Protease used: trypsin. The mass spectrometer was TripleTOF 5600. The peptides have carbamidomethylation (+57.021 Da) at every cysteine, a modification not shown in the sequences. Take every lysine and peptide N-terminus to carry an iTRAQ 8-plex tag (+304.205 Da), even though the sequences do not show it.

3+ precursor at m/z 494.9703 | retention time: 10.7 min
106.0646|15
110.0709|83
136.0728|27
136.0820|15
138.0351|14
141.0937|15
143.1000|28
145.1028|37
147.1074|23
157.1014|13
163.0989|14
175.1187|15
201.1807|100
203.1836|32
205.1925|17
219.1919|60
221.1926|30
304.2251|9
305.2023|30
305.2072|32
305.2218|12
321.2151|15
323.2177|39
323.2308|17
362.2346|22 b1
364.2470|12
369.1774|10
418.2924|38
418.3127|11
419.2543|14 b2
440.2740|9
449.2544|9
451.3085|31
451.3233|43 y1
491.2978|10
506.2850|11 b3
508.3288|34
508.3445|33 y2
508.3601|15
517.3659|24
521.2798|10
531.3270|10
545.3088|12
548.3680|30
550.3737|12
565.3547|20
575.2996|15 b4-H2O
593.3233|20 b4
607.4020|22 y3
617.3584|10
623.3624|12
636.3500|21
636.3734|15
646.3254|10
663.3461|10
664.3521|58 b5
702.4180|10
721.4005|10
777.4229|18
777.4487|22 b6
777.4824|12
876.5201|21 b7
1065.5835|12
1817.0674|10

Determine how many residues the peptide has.
Peptide length = 10 residues.

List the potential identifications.
#1 GGSSALVVGK | 99%